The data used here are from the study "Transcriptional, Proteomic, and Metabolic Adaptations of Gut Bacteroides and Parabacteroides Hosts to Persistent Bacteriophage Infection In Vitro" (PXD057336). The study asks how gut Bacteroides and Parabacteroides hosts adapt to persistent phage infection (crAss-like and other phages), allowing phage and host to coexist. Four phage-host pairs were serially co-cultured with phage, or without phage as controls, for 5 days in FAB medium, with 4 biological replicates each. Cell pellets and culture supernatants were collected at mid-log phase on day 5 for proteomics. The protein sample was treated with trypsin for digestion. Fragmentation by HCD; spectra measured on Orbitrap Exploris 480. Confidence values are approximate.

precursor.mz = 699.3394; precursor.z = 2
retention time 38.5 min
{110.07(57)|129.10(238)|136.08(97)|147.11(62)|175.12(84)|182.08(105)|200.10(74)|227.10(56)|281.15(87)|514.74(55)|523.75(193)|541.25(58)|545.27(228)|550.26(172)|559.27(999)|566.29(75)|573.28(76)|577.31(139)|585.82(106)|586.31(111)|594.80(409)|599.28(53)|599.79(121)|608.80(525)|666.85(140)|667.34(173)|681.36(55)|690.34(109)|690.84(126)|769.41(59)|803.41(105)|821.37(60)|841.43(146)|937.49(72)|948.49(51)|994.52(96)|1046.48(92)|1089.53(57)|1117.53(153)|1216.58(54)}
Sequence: YREKPEGGEAVY
Certainty: probable, 90%
Mods: none
Calculated monoisotopic mass: 1396.6623 Da
Precursor error: +1.4 ppm
Matched intensity: 57%
Bonds covered: 5 of 11
Order taken from the database: Y1-K4, P5-E6, G7-E9
Labelled peaks: immonium Y (136.08) | y1 (182.08) | internal-PE (227.10) | y2 (281.15) | b9-18^2 (514.74) | b9^2 (523.75) | b10-18^2 (550.26) | b10^2 (559.27) | b4 (577.31) | b11-18^2 (599.79) | b11^2 (608.80) | precursor-18^2 (690.34) | precursor-18^2 M+1 (690.84) | b6 (803.41) | y8 (821.37) | b9 (1046.48) | a10 (1089.53) | b10 (1117.53)